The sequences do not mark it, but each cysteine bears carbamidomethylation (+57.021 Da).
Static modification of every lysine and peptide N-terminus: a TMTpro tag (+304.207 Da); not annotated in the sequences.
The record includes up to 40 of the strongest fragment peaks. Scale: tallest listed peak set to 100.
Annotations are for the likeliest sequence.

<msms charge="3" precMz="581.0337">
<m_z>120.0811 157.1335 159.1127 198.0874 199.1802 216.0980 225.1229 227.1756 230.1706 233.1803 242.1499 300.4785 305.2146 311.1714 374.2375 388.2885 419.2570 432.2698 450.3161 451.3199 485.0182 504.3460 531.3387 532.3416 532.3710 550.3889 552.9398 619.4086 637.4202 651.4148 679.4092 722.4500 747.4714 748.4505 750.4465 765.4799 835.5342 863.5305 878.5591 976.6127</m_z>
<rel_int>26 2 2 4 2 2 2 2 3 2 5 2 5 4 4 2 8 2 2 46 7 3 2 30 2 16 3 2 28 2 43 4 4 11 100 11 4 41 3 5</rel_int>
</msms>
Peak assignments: 750.45 (b4) | 451.32 (y1) | 679.41 (b3) | 863.53 (b5) | 532.34 (b2) | 637.42 (y3) | 120.08 (imm F) | 550.39 (y2) | 765.48 (y4) | 748.45 (y4-NH3) | 419.26 (b1) | 242.15 (internal LQ) | 976.61 (b6) | 305.21 (intact tag) | 747.47 (y4-H2O) | 722.45 (a4) | 835.53 (a5) | 374.24 (y4-H2O^2+) | 198.09 (internal QS-H2O) | 878.56 (y5) | 504.35 (a2) | 199.18 (internal IL-CO) | 227.18 (internal IL) | 651.41 (a3) | 216.10 (internal QS) | 619.41 (y3-H2O)
Matches:
1) NIFAILQSVK	0.99
Modifications: only the fixed ones; Mass error: -0.1 ppm; Intensity explained: 92%; Backbone bonds with an ion: 9 of 9; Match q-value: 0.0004; Organism: Python bivittatus; Residues whose order the peaks leave open: none

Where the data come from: The sample was obtained from Python bivittatus. Recorded for this sample: material: heart ventricle tissue; mixed: pooled feeding timepoints (TMT multiplex). Digested with trypsin. The measurements were made on Q Exactive HF-X. Fragments with a clear isotope pattern were recalculated as singly charged ions.